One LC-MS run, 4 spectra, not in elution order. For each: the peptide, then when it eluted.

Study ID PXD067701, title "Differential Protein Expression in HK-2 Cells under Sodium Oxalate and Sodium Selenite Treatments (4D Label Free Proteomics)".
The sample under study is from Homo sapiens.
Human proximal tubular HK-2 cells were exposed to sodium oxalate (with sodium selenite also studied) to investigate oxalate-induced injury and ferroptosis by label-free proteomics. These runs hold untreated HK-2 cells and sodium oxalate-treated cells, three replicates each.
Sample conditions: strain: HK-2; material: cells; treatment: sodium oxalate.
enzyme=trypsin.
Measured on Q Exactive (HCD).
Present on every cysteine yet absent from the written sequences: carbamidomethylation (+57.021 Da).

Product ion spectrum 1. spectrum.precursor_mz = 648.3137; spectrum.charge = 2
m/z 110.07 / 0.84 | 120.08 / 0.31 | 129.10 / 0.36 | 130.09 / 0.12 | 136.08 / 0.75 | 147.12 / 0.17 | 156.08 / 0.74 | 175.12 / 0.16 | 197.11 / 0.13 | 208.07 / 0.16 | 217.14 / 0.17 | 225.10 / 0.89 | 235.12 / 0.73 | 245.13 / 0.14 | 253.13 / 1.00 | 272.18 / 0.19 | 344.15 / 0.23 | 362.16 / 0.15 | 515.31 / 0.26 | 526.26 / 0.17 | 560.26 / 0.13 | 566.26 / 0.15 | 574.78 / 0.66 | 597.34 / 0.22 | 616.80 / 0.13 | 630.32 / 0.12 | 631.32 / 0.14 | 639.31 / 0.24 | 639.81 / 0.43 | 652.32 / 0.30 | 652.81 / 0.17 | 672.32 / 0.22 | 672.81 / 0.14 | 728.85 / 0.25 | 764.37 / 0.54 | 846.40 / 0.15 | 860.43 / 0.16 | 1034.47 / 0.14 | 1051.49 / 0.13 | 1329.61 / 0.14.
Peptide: FPYEEDSRPR
Confidence: very strong
Alternative assignments: none close
Ions assigned: {"120.08": "F immonium", "136.08": "Y immonium", "175.12": "y1+", "217.14": "a2+", "245.13": "b2+", "272.18": "y2+", "515.31": "y4+", "526.26": "y8++", "566.26": "y9-NH3++", "574.78": "y9++", "639.31": "precursor-H2O++", "1034.47": "y8-NH3+", "1051.49": "y8+"}
Eluted at 18.4 min

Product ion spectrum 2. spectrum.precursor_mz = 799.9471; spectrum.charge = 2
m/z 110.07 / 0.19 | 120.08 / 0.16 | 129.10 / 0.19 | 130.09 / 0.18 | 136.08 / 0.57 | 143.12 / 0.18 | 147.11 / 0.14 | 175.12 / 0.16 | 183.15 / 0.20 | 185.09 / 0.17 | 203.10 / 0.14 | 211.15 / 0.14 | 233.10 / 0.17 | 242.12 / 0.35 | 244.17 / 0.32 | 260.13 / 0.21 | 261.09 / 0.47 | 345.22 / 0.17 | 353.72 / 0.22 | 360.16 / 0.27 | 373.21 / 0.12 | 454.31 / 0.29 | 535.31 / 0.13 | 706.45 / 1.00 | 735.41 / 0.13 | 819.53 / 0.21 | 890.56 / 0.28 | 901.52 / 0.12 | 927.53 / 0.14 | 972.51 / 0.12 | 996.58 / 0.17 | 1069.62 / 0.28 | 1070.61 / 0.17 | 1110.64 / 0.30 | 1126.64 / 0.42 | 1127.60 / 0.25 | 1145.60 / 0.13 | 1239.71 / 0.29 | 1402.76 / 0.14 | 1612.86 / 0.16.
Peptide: EMVLGPAAYNVPLPK
Confidence: very strong
Alternative assignments: none close
Ions assigned: {"129.10": "y1-H2O+", "130.09": "y1-NH3+", "136.08": "Y immonium", "147.11": "y1+", "233.10": "a2+", "244.17": "y2+", "261.09": "b2+", "360.16": "b3+", "454.31": "y4+", "535.31": "y10++", "735.41": "y14++", "901.52": "y8+", "1069.62": "y10+", "1126.64": "y11+", "1239.71": "y12+"}
Eluted at 91.0 min

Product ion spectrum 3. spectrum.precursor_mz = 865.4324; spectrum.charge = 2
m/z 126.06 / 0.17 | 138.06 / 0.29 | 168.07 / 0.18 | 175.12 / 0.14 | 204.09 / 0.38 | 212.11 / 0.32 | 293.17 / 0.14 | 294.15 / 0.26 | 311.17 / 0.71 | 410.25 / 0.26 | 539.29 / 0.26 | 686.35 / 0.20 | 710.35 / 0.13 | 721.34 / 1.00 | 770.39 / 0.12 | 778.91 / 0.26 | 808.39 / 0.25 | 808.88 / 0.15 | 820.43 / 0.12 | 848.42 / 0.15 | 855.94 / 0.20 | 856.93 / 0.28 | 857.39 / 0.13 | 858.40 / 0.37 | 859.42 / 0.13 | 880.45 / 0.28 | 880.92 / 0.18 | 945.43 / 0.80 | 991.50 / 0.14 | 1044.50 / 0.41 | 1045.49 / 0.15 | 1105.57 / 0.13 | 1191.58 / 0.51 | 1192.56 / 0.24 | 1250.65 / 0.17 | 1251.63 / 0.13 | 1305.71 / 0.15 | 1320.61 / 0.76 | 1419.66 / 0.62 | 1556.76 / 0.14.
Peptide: NPVVEFVSHPSTTCR
Confidence: very strong
Alternative assignments: none close
Ions assigned: {"175.12": "y1+", "212.11": "b2+", "293.17": "b3-H2O+", "294.15": "b3-NH3+", "311.17": "b3+", "410.25": "b4+", "539.29": "b5+", "686.35": "b6+", "710.35": "y12++", "721.34": "y6+", "858.40": "y7+", "945.43": "y8+", "991.50": "b9-H2O+", "1044.50": "y9+", "1191.58": "y10+", "1320.61": "y11+"}
Eluted at 28.8 min

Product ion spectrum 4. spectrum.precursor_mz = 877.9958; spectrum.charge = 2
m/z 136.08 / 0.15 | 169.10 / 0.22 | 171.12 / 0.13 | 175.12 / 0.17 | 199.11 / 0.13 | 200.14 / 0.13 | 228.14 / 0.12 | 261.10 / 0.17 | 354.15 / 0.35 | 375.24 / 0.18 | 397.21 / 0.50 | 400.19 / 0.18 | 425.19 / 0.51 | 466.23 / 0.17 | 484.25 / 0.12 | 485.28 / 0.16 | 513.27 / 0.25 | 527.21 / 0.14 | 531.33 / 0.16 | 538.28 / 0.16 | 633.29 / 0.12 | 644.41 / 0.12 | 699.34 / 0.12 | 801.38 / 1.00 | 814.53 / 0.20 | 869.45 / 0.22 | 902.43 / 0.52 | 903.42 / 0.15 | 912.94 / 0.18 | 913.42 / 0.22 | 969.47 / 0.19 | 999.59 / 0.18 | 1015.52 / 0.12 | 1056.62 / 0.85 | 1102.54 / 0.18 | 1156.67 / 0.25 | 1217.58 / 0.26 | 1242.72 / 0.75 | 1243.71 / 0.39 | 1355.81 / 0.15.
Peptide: TPSNLWGGQGLLGVSIR
Confidence: very strong
Alternative assignments: none close
Ions assigned: {"171.12": "a2+", "175.12": "y1+", "199.11": "b2+", "375.24": "y3+", "400.19": "b4+", "485.28": "a5+", "513.27": "b5+", "531.33": "y5+", "644.41": "y6+", "699.34": "b6+", "814.53": "y8+", "869.45": "precursor-NH3++", "999.59": "y10+", "1056.62": "y11+", "1242.72": "y12+", "1355.81": "y13+"}
Eluted at 107.7 min